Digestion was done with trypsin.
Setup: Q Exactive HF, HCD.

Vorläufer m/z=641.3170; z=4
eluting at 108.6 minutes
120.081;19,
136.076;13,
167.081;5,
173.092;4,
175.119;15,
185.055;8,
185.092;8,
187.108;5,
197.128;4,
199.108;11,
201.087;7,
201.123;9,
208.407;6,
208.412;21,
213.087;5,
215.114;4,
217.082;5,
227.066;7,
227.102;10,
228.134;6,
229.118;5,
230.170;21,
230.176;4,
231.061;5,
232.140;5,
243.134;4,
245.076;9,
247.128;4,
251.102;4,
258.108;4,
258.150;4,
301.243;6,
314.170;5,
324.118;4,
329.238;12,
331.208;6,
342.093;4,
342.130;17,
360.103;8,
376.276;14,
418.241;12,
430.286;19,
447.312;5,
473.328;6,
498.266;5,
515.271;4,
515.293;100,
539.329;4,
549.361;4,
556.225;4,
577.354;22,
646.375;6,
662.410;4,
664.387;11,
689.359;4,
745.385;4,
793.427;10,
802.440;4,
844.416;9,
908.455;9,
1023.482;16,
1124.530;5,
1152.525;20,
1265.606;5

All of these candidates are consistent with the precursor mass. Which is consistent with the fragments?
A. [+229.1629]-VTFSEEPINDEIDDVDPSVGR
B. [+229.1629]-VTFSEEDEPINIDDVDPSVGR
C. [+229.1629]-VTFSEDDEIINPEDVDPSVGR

The peptide is [+229.1629]-VTFSEDDEIINPEDVDPSVGR (C).

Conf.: confident
Identified fragments: 175.119 [y1]; 232.140 [y2]; 331.208 [y3]; 418.241 [y4]; 515.293 [y5]; 258.150 [y5(2+)]; 844.416 [y8]; 329.238 [b1]; 430.286 [b2]; 577.354 [b3]; 664.387 [b4]; 793.427 [b5]; 908.455 [b6]; 1023.482 [b7]; 1152.525 [b8]; 1265.606 [b9]; 215.114 [y2-17]; 498.266 [y5-17]; 646.375 [b4-18]; 301.243 [a1]; 549.361 [a3]; 1124.530 [a8]; 167.081 [int(PS-18)]; 185.092 [int(PS)]; 187.108 [int(SV)]; 199.108 [int(PE-28)]; 213.087 [int(DP)]; 217.082 [int(SE)]; 227.066 [int(ED-18)]; 227.102 [int(PE)]; 228.134 [int(IN)]; 231.061 [int(DD)]; 243.134 [int(EI)]; 245.076 [int(ED)]; 324.118 [int(PED-18)]; 342.093 [int(EDD-18)]; 342.130 [int(PED)]; 360.103 [int(EDD)]; 556.225 [int(PEDVD)]; 120.081 [imm F]; 230.170 [tag ion]